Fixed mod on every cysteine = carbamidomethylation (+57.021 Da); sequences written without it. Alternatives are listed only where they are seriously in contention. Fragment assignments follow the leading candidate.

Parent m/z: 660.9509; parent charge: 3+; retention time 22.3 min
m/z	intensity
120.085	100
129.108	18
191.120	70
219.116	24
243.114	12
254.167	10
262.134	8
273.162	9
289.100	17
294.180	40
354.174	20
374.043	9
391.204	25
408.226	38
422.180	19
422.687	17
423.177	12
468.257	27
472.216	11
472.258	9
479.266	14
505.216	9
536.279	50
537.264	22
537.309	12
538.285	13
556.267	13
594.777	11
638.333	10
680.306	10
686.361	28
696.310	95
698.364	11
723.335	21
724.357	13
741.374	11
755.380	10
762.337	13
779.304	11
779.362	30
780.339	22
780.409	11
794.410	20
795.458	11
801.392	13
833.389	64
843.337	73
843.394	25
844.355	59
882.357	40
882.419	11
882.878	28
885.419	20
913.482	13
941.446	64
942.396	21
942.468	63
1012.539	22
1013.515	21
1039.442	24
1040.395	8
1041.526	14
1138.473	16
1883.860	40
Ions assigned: y2 +FK 294.180, y3 +N 408.226, y4 +A 479.266, y5 +G 536.279, y6 +C 696.310, y7 +M[+15.9949] 843.337, y7(2+) 422.180, b2 +AF 219.116, b4 +PR 472.258, b6 +VD 686.361, b9 +S[+79.9663]EG 1039.442, b10 +V 1138.473, y3-NH3 391.204, b7-H3PO4 755.380, b9-H3PO4 941.446, a2 191.120, int PRVD 468.257
Rank 1: AFPRVDS[+79.9663]EGVM[+15.9949]CGANFK (almost certain, 99%)
Error: +1.9 ppm | Intensity explained: 39% | Backbone bonds with an ion: 10 of 16 | Precursor neutral mass: 1979.831 Da | Residues whose order the peaks leave open: A1-F2, P3-R4, V5-D6, S7-G9, F16-K17

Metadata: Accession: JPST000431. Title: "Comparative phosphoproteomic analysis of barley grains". The study asks how abscisic acid signalling through protein phosphorylation changes during after-ripening, when barley seed dormancy is lost. Phosphoproteomes of embryos from barley grains were compared. Protein cleavage by trypsin. The mass spectrometer was TripleTOF 5600.